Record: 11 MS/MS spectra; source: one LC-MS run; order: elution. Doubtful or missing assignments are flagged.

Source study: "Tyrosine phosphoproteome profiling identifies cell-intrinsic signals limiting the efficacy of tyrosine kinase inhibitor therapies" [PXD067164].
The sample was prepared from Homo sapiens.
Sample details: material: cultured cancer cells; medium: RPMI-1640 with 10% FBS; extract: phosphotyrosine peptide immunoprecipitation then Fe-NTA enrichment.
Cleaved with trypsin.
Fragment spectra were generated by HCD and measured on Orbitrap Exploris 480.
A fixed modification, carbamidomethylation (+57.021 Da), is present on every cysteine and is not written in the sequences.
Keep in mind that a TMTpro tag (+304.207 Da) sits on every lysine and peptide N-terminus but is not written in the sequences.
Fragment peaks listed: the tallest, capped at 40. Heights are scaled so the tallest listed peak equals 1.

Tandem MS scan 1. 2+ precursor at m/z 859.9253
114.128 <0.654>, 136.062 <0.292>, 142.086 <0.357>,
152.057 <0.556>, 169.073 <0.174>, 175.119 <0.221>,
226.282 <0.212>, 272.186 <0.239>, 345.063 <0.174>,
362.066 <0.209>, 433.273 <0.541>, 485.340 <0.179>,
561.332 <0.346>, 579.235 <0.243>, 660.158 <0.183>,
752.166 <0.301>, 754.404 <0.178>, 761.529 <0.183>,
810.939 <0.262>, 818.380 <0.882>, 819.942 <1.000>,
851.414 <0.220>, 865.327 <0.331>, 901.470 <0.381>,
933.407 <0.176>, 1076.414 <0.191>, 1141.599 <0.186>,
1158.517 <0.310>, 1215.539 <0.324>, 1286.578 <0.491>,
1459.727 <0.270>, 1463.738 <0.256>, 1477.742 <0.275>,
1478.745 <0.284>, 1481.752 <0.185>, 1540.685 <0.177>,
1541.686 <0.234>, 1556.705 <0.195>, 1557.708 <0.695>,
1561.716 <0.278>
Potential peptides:
1) QAGPQDTVVY(ph)TR (prob. 99%)
Intensity explained: 32% | Source protein: Sciellin (SCEL, O95171)
Ions assigned: y6 (818.380); b1 (433.273); y11 (1286.578); b6 (901.470); b3 (561.332); y10 (1215.539); y9 (1158.517); p-98^2+ (810.939); y1 (175.119); p-17^2+ (851.414); y7 (933.407)

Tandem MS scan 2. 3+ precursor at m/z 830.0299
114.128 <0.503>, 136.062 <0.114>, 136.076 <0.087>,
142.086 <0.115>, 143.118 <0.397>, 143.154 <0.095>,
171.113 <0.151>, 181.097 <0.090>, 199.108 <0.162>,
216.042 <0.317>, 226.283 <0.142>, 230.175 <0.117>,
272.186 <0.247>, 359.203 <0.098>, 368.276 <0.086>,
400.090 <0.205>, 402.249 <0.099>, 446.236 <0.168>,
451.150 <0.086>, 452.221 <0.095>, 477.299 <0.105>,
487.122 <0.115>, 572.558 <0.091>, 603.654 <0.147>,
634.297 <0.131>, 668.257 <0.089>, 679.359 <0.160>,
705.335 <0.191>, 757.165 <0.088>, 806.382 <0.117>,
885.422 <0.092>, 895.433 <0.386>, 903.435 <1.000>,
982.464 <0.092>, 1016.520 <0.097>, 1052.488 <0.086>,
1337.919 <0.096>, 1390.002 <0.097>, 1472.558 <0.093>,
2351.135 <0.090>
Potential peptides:
1) TASDTDSSY(ph)CIPTAGMSPSR (prob. 95%)
Intensity explained: 54% | Source protein: GRB2-associated-binding protein 1 (GAB1, Q13480)
Ions assigned: y9 (903.435); b6 (895.433); immonium Y(ph) (216.042); y7 (705.335); y4 (446.236); internal PT (199.108); b4 (679.359); internal PT-28 (171.113); y6 (634.297); y8 (806.382); b2 (477.299); y3 (359.203); y10 (1016.520); y9^2+ (452.221); b10 (1472.558); b7 (982.464); y9-18 (885.422); internal PT-18 (181.097); immonium Y (136.076)

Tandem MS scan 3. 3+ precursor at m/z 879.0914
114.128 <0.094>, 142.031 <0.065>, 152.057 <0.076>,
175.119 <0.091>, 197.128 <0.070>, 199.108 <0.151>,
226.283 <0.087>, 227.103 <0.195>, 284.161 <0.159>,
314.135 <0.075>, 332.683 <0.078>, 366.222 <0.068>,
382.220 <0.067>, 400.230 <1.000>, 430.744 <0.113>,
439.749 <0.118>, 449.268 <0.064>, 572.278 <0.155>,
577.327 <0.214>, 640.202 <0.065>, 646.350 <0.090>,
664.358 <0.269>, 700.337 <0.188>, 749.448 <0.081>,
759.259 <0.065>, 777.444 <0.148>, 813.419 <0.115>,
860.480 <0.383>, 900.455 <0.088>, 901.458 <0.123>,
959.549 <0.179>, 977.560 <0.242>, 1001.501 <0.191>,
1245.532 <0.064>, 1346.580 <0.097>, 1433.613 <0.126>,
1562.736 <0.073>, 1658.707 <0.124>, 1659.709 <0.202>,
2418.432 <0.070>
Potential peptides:
1) SGQSLTVPESTY(ph)TSIQGDPQR (prob. 85%)
2) SGQSLTVPES(ph)TYTSIQGDPQR (prob. 5%)
3) SGQSLTVPEST(ph)YTSIQGDPQR (prob. 5%)
The site of the modification is ambiguous.
Intensity explained: 75% | Source protein: Phosphoprotein associated with glycosphingolipid-enriched microdomains 1 (PAG1, Q9NWQ8)
Ions assigned, taking the likeliest candidate: y3 (400.230); b6-18 (860.480); b4 (664.358); b7 (977.560); b3 (577.327); y14 isotope (1659.709); internal PE (227.103); y9 (1001.501); y6 (700.337); b7-18 (959.549); y5 (572.278); internal PE-28 (199.108); b5 (777.444); y14 (1658.707); y7 (813.419); y1 (175.119); b4-18 (646.350); y8 (900.455); a5 (749.448); internal PES (314.135); internal VP (197.128); y3-18 (382.220); internal PESTY(ph)T (759.259); b2 (449.268)

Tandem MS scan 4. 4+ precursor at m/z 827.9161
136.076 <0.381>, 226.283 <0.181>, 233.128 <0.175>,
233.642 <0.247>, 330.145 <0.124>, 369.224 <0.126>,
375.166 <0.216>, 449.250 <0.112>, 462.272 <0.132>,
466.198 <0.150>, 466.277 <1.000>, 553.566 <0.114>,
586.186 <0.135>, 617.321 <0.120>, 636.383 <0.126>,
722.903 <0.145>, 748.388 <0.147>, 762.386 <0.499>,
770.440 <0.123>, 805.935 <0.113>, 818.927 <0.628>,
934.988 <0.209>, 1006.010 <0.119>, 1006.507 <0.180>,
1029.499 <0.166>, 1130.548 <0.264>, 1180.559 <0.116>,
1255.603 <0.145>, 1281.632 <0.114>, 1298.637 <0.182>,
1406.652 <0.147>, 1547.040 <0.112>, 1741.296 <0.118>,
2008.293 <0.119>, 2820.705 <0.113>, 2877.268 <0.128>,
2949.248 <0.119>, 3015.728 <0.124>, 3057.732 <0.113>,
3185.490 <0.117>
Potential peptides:
1) VKEEGY(ph)ELPYNPATDDYAVPPPR (prob. 90%)
Intensity explained: 57% | Source protein: Docking protein 1 (DOK1, Q99704)
Ions assigned: y4 (466.277); b8^2+ (818.927); b7^2+ (762.386); immonium Y (136.076); y10 (1130.548); y4^2+ (233.642); internal PYN (375.166); y12 (1298.637); b11^2+ isotope (1006.507); y9 (1029.499); b16^2+ (1255.603); y6 (636.383); y3 (369.224); b11^2+ (1006.010); y4-17 (449.250)

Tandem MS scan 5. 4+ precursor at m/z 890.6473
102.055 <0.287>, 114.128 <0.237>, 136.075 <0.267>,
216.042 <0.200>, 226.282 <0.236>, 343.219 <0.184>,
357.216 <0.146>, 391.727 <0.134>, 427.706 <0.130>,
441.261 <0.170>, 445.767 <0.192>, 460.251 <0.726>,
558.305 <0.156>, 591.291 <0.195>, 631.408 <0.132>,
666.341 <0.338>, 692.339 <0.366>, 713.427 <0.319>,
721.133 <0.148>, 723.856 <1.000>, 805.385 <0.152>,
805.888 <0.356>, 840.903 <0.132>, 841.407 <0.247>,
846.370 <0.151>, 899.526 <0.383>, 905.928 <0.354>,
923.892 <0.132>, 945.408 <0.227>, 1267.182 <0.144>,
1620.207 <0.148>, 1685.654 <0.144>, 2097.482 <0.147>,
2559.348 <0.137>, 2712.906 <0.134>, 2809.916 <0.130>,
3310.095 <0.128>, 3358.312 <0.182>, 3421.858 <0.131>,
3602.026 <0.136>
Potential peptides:
1) THAVSVSETDDYAEIIDEEDTY(ph)TMPSTR (prob. 65%)
2) THAVSVSETDDYAEIIDEEDT(ph)YTMPSTR (prob. 15%)
3) THAVSVSETDDY(ph)AEIIDEEDTYTMPSTR (prob. 10%)
The site of the modification is ambiguous.
Source protein: Focal adhesion kinase 1 (PTK2, Q05397)
Ions assigned, taking the likeliest candidate: b11^2+ (723.856); y4 (460.251); b6 (899.526); y6 (692.339); b10^2+ (666.341); b4 (713.427); immonium E (102.055); immonium Y (136.075); b13^2+ isotope (841.407); immonium Y(ph) (216.042); y5 (591.291); b6-18^2+ (441.261); b8^2+ (558.305); b12^2+ (805.385); b4^2+ (357.216); b5-18^2+ (391.727); b13^2+ (840.903)

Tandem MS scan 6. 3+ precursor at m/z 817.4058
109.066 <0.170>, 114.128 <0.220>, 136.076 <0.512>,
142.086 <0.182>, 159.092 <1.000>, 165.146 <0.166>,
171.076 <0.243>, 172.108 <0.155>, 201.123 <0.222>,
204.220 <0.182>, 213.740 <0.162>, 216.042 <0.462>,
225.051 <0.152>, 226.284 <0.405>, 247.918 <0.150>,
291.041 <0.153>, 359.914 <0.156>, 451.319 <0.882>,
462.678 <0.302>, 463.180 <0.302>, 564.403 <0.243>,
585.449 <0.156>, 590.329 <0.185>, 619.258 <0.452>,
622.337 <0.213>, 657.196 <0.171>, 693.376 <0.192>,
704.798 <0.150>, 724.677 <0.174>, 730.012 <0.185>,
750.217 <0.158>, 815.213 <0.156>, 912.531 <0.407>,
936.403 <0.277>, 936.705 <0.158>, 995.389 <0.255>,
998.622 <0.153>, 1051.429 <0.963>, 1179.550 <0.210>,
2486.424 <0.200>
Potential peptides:
1) TESAY(ph)DWTSLSSSSIK (prob. 90%)
Intensity explained: 48% | Source protein: Ras-associated and pleckstrin homology domains-containing protein 1 (RAPH1, Q70E73)
Ions assigned: immonium W (159.092); b6 (1051.429); y1 (451.319); immonium Y (136.076); immonium Y(ph) (216.042); y6 (912.531); b5 (936.403); y2 (564.403); internal SL (201.123); b3 (622.337); b4 (693.376)

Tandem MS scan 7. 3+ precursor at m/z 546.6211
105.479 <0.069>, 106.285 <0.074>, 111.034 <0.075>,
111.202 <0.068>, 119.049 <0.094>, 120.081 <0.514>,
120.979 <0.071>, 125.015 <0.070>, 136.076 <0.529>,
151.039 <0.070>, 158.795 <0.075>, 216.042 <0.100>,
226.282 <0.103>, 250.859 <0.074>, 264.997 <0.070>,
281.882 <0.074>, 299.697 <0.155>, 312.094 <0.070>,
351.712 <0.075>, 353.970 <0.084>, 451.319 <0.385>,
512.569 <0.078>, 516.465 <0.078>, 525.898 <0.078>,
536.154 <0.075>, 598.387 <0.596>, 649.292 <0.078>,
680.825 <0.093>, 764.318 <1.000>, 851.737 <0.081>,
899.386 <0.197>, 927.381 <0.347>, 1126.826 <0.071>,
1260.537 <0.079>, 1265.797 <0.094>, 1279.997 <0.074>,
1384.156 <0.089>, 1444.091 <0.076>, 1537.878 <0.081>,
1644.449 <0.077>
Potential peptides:
1) TY(ph)DYLFK (prob. 98%)
Intensity explained: 63%
Ions assigned: b3 (764.318); y2 (598.387); immonium Y (136.076); immonium F (120.081); y1 (451.319); b4 (927.381); a4 (899.386); y2^2+ (299.697); immonium Y(ph) (216.042); b2 (649.292)

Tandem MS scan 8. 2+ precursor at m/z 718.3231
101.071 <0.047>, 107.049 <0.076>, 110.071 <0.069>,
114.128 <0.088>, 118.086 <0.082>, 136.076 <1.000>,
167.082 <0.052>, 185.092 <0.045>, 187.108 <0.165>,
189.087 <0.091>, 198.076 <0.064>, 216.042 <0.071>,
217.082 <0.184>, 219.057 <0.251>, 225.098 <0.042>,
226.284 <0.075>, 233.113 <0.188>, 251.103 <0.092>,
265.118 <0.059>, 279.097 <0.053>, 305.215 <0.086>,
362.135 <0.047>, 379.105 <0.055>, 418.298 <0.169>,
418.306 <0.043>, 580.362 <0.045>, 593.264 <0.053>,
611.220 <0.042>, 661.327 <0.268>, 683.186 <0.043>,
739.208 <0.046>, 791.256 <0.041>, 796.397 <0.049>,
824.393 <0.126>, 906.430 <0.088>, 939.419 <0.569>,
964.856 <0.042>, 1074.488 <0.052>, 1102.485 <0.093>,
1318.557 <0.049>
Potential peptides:
1) IY(ph)YDYTDV (prob. 98%)
Intensity explained: 68% | Source protein: G-protein coupled receptor 87 (GPR87, Q9BY21)
Ions assigned: immonium Y (136.076); b4 (939.419); b2 (661.327); y2 (233.113); internal TD (217.082); b1 (418.298); b3 (824.393); b5 (1102.485); internal YD-28 (251.103); internal TD-28 (189.087); intact tag (305.215); y1 (118.086); immonium Y(ph) (216.042); internal YT (265.118); internal YD (279.097); a5 (1074.488); a3 (796.397); b7 (1318.557)

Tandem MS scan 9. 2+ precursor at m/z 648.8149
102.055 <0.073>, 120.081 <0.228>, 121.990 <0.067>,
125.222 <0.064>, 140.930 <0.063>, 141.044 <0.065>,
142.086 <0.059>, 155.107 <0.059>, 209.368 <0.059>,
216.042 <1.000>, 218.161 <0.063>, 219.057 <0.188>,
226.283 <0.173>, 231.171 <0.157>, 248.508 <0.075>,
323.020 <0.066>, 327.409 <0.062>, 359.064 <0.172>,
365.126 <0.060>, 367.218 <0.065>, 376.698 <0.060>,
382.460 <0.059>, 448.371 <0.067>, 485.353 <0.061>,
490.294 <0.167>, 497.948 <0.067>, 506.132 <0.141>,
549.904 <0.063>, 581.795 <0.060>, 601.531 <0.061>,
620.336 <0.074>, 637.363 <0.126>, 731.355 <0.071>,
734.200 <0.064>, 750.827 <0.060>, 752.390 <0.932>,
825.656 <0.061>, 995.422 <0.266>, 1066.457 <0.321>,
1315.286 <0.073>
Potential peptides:
1) GQFDY(ph)ALV (prob. 99%)
Intensity explained: 63% | Source protein: Cortexin-1 (CTXN1, P60606)
Ions assigned: immonium Y(ph) (216.042); b4 (752.390); b6 (1066.457); b5 (995.422); immonium F (120.081); internal DY(ph) (359.064); b2 (490.294); y2 (231.171); internal FDY(ph) (506.132); b3 (637.363); b3-17 (620.336)

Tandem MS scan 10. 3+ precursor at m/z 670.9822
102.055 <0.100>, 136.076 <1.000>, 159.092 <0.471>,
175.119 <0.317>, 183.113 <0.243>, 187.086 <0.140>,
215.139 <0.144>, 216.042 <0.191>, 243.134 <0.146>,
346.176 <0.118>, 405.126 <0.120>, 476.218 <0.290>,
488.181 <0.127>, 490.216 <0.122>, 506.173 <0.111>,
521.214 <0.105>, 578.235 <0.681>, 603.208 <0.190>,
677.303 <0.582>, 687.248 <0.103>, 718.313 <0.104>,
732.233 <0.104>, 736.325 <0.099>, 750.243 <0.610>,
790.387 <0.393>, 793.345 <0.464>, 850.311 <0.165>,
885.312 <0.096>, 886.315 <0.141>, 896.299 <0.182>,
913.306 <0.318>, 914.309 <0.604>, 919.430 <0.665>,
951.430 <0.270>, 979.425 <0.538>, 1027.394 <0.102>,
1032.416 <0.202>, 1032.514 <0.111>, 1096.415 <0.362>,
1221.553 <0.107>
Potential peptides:
1) TSY(ph)GWIEIVGCADR (prob. 99%)
Intensity explained: 59% | Source protein: Glycine--tRNA ligase (GARS1, P41250)
Ions assigned: immonium Y (136.076); y5 (578.235); y8 (919.430); y6 (677.303); b5 (979.425); immonium W (159.092); b4 (793.345); y7 (790.387); y1 (175.119); a5 (951.430); immonium Y(ph) (216.042); internal IE (243.134); internal IE-28 (215.139); y9 (1032.514); b7 (1221.553); y4 (521.214); b3-18 (718.313); immonium E (102.055); b3 (736.325)

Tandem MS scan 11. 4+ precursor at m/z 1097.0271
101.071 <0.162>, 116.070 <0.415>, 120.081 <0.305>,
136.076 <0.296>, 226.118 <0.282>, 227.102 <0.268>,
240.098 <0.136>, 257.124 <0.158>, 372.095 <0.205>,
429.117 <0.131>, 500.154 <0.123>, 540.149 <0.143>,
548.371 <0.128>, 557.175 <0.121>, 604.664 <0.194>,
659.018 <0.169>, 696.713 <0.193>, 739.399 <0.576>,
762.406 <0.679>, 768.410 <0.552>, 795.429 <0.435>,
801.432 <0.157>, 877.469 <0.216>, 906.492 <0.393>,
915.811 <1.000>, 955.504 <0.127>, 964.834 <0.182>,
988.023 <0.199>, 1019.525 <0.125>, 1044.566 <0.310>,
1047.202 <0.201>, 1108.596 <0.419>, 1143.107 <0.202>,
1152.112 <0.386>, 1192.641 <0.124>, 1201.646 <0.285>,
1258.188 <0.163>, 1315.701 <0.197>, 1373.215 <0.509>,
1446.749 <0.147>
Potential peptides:
1) EKAEERPTFDYLQSVLDDFYTATEGQY(ph)QQQP (prob. 55%)
2) EKAEERPTFDYLQSVLDDFY(ph)TATEGQYQQQP (prob. 35%)
The site of the modification is ambiguous.
Source protein: Tyrosine-protein kinase Lyn (LYN, P07948)
Ions assigned, taking the likeliest candidate: b18^3+ (915.811); b13^3+ (739.399); b14^3+ (768.410); b18^2+ (1373.215); b13^2+ (1108.596); y1 (116.070); b10^2+ (906.492); b14^2+ (1152.112); b12^2+ (1044.566); immonium F (120.081); immonium Y (136.076); b15^2+ (1201.646); y2-18 (226.118); y2-17 (227.102); b17^3+ (877.469); internal QY(ph) (372.095); b14-18^2+ (1143.107); b11^2+ (988.023); b17^2+ (1315.701); b10^3+ (604.664); b12^3+ (696.713); b19^3+ (964.834); b11^3+ (659.018); b16^2+ (1258.188); immonium Q (101.071); internal QQ (257.124); b15^3+ (801.432); b19^2+ (1446.749); internal GQY(ph) (429.117); b15-18^2+ (1192.641); internal QY(ph)Q (500.154); internal GQY(ph)Q (557.175)